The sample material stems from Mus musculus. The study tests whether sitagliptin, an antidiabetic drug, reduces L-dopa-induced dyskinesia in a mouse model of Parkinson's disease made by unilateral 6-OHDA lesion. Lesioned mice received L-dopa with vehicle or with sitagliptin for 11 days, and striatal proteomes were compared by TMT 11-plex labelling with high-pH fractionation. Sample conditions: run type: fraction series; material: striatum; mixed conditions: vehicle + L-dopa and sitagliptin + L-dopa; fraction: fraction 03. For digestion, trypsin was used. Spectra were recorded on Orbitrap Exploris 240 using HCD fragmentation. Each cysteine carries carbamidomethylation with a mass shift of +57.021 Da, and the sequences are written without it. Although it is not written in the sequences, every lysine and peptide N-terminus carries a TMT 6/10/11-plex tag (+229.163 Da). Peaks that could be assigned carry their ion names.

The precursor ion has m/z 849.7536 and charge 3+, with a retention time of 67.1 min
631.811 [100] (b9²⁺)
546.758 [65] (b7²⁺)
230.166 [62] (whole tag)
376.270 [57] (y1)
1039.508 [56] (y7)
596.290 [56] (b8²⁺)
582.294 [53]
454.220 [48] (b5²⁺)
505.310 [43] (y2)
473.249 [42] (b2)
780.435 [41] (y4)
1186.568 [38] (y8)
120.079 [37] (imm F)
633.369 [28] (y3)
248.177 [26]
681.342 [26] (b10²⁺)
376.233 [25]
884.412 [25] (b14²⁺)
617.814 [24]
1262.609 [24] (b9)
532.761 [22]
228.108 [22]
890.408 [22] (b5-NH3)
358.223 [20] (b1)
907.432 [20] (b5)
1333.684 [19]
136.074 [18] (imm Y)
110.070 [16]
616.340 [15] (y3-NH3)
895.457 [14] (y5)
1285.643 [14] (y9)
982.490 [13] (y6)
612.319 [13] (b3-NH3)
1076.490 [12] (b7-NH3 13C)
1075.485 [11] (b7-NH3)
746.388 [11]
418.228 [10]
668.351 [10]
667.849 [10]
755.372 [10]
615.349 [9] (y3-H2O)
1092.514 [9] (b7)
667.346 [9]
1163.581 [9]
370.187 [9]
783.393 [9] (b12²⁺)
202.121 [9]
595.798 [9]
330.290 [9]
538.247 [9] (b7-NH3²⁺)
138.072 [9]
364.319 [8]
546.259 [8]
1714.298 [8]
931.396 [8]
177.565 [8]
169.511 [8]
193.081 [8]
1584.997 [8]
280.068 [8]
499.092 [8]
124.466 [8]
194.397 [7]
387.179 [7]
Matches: {"QN[Deamidated]RYDGQVAVFGSDFQEK": "98%"}
Formula: C107[13C]8H173N27[15N]2O36
Calculated monoisotopic mass: 2546.2807 Da
Bond coverage: 14 of 17
Protein match: Ubiquitin-like modifier-activating enzyme 1 (Uba1, Q02053)
Residues: 448-465
Species: Mus musculus
Precursor neutral mass: 2546.239 Da
Order not fixed by the main ion series: R3-D5, G6-Q7